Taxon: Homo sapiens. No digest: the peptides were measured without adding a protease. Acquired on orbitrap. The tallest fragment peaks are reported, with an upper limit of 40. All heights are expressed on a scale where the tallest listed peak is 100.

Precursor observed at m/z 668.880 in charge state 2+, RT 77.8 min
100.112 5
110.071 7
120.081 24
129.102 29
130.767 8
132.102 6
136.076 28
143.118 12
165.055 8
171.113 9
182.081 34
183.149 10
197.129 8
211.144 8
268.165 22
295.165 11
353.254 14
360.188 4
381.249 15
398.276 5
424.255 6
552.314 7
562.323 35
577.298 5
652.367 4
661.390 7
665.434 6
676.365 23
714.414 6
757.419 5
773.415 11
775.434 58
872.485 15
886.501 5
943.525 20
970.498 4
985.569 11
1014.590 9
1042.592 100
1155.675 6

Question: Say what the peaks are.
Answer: 182.081 y1 | 295.165 y2 | 562.323 y5 | 661.390 y6 | 577.298 b5 | 676.365 b6 | 775.434 b7 | 872.485 b8 | 985.569 b9 | 1042.592 b10 | 1155.675 b11 | 757.419 b7-H2O | 1014.590 a10 | 143.118 internal AV-CO | 171.113 internal AV | 183.149 internal PL-CO | 197.129 internal VP | 211.144 internal PL | 268.165 internal PLG | 381.249 internal PLGL | 398.276 internal KAVV | 120.081 imm. F | 136.076 imm. Y

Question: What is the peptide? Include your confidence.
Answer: FTEKAVVPLGLY
Confidence in the match: secure, 99%

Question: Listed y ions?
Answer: y1, y2, y5 and y6.

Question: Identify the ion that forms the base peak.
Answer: m/z: 1042.592 | Ion: b10 | Description: the first 10 residues (FTEKAVVPLG), charge 1+

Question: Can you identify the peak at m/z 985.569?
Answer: Ion b9 is the peak at m/z 985.569: the first 9 residues (FTEKAVVPL), charge 1+.

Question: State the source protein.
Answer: Translocator protein (TSPO, P30536), residues 74 to 85.